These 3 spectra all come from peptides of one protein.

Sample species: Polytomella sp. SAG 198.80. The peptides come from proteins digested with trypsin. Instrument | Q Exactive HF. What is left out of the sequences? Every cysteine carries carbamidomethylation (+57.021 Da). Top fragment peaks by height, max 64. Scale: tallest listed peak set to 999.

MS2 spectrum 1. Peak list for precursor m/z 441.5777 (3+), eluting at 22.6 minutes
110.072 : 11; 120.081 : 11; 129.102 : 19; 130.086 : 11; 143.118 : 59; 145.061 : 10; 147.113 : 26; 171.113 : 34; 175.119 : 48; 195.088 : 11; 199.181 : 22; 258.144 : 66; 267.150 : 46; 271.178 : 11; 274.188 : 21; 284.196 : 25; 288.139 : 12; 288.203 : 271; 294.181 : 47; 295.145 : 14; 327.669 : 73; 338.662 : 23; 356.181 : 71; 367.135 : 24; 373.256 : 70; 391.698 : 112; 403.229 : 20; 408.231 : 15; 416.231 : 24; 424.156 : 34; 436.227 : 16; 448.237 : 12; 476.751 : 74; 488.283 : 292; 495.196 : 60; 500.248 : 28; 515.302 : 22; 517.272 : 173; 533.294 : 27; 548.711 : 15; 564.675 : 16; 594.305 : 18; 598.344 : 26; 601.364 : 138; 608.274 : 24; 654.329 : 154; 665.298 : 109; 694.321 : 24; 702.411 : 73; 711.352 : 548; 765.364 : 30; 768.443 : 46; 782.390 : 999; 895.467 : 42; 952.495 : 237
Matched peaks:
- 175.119: y1
- 288.203: y2
- 403.229: y3
- 517.272: y4
- 654.329: y5
- 327.669: y5++
- 711.352: y6
- 356.181: y6++
- 782.390: y7
- 391.698: y7++
- 895.467: y8
- 448.237: y8++
- 952.495: y9
- 476.751: y9++
- 533.294: y10++
- 145.061: b2
- 258.144: b3
- 271.178: y2-NH3
- 500.248: y4-NH3
- 694.321: y6-NH3
- 765.364: y7-NH3
- 143.118: internal-GL-CO
- 171.113: internal-GL
- 195.088: internal-GH
- 284.196: internal-GLL
- 367.135: internal-HND
- 424.156: internal-GHND
- 110.072: imm(H)
Sequence: SGLLGIAGHNDLR, 99%

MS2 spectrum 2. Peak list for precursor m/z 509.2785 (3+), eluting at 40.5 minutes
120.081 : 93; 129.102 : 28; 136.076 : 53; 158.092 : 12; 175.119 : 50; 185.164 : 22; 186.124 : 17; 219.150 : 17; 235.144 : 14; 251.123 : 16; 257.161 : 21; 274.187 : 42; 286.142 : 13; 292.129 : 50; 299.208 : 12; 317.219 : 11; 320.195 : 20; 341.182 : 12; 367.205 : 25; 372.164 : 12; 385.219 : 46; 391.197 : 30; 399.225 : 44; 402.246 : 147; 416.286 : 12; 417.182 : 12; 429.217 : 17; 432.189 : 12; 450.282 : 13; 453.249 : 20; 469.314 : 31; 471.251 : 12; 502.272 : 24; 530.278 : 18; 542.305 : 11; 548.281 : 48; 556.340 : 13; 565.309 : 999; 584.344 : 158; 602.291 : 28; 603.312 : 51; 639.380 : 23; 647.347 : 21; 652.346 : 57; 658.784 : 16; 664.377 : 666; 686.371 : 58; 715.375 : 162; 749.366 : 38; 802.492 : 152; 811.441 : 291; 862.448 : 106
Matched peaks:
- 175.119: y1
- 274.187: y2
- 402.246: y3
- 565.309: y4
- 664.377: y5
- 811.441: y6
- 186.124: b2
- 299.208: b3
- 469.314: b5
- 584.344: b6
- 715.375: b7
- 862.448: b8
- 158.092: y1-NH3
- 257.161: y2-NH3
- 385.219: y3-NH3
- 548.281: y4-NH3
- 647.347: y5-NH3
- 286.142: internal-GLD
- 292.129: internal-YQ
- 391.197: internal-VYQ
- 399.225: internal-LGLD
- 417.182: internal-GLDM
- 120.081: imm(F)
- 136.076: imm(Y)
Sequence: GKLGLDMFVYQVR, 99%

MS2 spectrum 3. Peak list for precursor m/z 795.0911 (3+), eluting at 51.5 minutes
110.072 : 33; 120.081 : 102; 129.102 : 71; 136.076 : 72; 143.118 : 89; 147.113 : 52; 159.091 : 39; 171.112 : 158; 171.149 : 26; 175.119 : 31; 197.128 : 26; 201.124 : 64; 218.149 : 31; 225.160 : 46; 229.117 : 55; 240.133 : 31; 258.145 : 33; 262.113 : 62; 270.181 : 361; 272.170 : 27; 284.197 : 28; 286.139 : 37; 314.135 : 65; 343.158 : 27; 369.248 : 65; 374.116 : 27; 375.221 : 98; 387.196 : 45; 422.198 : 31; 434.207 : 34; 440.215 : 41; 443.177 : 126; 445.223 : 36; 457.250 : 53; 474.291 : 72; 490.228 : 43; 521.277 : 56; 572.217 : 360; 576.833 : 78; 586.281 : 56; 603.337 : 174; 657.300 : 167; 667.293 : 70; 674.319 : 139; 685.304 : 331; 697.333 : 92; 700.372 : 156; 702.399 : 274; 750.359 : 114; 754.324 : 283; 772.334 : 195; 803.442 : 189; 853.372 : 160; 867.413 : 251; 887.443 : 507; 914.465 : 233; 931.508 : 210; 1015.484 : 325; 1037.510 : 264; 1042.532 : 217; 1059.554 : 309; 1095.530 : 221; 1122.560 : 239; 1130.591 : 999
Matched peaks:
- 147.113: y1
- 375.221: y3
- 474.291: y4
- 603.337: y5
- 702.399: y6
- 803.442: y7
- 931.508: y8
- 1059.554: y9
- 1130.591: y10
- 171.112: b2
- 270.181: b3
- 369.248: b4
- 129.102: y1-H2O
- 258.145: y2-H2O
- 457.250: y8-H2O++
- 1042.532: y9-NH3
- 521.277: y9-H2O++
- 1122.560: b11-H2O
- 143.118: a2
- 197.128: internal-VP
- 201.124: internal-LS
- 229.117: internal-VE
- 314.135: internal-PTD
- 374.116: internal-DEE
- 443.177: internal-PTDE
- 572.217: internal-PTDEE
- 685.304: internal-PTDEEL
Sequence: AVVVPTDEELSIAQQTVEVVEK, 99%

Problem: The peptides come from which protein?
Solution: Probable acetate kinase (PPAR00522_LOCUS19293, A0A7S0VF08, Polytomella parva).

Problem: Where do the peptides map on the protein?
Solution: SGLLGIAGHNDLR (282-294), GKLGLDMFVYQVR (307-319), AVVVPTDEELSIAQQTVEVVEK (390-411).

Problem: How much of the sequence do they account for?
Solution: They cover 12% of the protein, 48 of its 412 residues.